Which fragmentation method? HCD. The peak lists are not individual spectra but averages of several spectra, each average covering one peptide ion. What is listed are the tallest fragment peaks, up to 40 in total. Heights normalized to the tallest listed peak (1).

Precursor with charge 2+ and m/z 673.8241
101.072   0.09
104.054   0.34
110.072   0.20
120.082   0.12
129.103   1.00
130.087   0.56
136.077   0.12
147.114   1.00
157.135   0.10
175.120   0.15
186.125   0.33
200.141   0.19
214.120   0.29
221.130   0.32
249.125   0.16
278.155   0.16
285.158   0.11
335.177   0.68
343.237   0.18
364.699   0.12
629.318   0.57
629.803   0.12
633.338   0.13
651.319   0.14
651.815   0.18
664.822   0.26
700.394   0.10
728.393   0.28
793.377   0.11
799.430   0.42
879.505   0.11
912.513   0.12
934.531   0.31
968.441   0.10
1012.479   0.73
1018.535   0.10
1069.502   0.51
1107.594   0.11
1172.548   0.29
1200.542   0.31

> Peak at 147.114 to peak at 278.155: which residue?
Gap of 131.041 observed, consistent with residue mass 131.040 for methionine (M).

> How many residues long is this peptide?
11 residues long.

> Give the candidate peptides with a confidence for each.
TFLRDYTDGMK [0.99]

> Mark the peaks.
m/z 104.054: immonium M
m/z 120.082: immonium F
m/z 129.103: y_1-18
m/z 130.087: y_1-17
m/z 136.077: immonium Y
m/z 147.114: y_1
m/z 221.130: a_2
m/z 249.125: b_2
m/z 278.155: y_2
m/z 335.177: y_3
m/z 633.338: b_5
m/z 664.822: prec-18^2+
m/z 1012.479: b_8
m/z 1069.502: b_9
m/z 1172.548: a_10
m/z 1200.542: b_10

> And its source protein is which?
Fumarate reductase iron-sulfur subunit (frdB, P0AC47), residues 80 to 90.

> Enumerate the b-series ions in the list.
b2, b5, b8, b9 and b10.

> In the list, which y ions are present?
y1, y2 and y3.

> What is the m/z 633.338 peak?
m/z 633.338 is labelled b_5, which refers to the first 5 residues (TFLRD), charge 1+.